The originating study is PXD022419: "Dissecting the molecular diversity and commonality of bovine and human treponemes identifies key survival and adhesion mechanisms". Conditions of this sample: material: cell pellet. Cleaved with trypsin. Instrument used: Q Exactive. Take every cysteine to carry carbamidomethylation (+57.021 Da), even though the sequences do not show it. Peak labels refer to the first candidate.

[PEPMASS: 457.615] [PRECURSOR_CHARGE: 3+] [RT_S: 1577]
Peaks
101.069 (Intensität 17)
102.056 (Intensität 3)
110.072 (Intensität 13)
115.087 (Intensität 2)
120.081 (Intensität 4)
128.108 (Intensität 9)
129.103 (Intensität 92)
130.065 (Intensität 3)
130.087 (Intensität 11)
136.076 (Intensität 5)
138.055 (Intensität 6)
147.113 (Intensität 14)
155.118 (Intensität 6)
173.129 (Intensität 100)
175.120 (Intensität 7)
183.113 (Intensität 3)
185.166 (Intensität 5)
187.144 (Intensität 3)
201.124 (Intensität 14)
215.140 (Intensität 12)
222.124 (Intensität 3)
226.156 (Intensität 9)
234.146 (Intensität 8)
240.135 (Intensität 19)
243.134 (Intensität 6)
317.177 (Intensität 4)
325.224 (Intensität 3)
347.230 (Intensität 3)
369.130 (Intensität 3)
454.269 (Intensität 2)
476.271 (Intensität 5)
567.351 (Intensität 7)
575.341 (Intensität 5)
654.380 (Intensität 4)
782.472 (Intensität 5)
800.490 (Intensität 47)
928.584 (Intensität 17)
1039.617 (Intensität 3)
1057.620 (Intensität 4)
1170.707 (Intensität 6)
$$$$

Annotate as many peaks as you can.
147.11 = y1 +K, 234.15 = y2 +S, 347.23 = y3 +L, 476.27 = y4 +E, 575.34 = y5 +V, 800.49 = y7 +PK, 928.58 = y8 +K, 1057.62 = y9 +E, 1170.71 = y10 +I, 201.12 = b2 +TV, 129.10 = y1-H2O, 130.09 = y1-NH3, 782.47 = y7-H2O, 1039.62 = y9-H2O, 183.11 = b2-H2O, 173.13 = a2, 215.14 = internal IE-CO, 226.16 = internal KP, 243.13 = internal IE, 325.22 = internal PKV, 454.27 = internal PKVE, 567.35 = internal PKVEL, 654.38 = internal PKVELS, 102.06 = imm. E

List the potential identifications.
TVIEKPKVELSK
How sure: 0.99
Alternative assignments: -

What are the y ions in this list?
y1, y2, y3, y4, y5, y7, y8, y9 and y10.